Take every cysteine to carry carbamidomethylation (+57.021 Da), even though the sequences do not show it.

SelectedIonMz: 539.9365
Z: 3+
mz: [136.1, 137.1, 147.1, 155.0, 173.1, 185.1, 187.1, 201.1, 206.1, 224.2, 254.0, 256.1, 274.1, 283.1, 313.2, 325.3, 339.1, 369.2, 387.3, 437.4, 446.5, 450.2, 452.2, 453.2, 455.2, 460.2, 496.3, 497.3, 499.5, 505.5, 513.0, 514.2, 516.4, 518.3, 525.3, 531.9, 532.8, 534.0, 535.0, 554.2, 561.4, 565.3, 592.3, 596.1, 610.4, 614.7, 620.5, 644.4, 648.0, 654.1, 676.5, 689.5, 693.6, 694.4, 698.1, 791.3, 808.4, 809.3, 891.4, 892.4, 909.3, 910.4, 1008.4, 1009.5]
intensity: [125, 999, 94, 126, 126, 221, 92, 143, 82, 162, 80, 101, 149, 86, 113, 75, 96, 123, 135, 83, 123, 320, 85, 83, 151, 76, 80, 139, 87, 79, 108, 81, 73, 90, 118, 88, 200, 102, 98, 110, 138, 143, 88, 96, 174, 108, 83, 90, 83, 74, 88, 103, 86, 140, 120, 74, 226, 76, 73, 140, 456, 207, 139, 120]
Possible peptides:
1. SK[Label:13C(6)15N(2)]DASLVTNEDHQR[Label:13C(6)15N(4)]	99%
Calculated mass: 1616.7873 Da
Precursor mass error: +0.2 ppm
Protein match: Centromere protein F (CENPF, P49454)
Stretches of unproven order: S1-K2, A4-S5
Fragment ions:
185.1: y1
206.1: b2-H2O or b4++
224.2: b2
283.1: y4++
313.2: y2
339.1: b3
450.2: y3
455.2: y7++
497.3: b5
518.3: b10-H2O++
534.0: precursor-H2O+++
561.4: y9++
565.3: y4
592.3: b6-H2O
610.4: b6
644.4: b12-H2O++
694.4: y5
698.1: y12++
791.3: y6-NH3
808.4: y6
809.3: y6 M+1
891.4: y7-H2O
892.4: y7-NH3
909.3: y7
910.4: y7 M+1
1008.4: y8

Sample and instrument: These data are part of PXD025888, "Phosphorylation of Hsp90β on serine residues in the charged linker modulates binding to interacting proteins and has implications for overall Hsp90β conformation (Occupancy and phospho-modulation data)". The sample comes from Homo sapiens. Note that the instrument was Orbitrap Fusion. Fragments were measured at unit resolution, so match them within 0.5 m/z.